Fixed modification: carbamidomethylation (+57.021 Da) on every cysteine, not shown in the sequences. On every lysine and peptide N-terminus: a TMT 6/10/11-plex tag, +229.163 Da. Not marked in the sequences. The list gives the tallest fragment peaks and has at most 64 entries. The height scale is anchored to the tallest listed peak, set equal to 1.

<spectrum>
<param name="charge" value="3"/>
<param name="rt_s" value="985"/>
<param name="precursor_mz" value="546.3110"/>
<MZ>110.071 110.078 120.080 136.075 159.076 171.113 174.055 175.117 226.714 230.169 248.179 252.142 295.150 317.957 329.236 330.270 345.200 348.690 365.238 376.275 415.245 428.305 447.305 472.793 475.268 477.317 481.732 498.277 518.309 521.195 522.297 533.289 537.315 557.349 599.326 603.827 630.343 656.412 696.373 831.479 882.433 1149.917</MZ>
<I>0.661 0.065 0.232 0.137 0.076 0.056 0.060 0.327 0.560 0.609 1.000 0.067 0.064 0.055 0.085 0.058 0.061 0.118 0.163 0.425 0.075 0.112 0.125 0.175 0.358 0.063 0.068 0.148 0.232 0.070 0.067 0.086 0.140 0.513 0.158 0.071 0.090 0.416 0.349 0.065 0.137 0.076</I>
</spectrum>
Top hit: VVEVVGEPTSVHR
Reliability: 99%
Other candidates: -
Modifications: only the fixed ones; Error: -2.2 ppm; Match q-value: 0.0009; Observed mass: 1635.911 Da
Assigned peaks: [(110.071, "immonium H"), (175.117, "y1"), (230.169, "intact tag"), (295.150, "y2-NH3"), (329.236, "b1"), (348.690, "y6 2+"), (428.305, "b2"), (498.277, "y4"), (557.349, "b3"), (599.326, "y5"), (656.412, "b4"), (696.373, "y6"), (882.433, "y8")]

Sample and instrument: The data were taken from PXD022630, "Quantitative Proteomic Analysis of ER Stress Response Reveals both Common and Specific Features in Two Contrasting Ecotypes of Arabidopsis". The sample originates from Arabidopsis thaliana. Sample conditions: material: whole seedlings. Digested with trypsin. Measured on Q Exactive (HCD).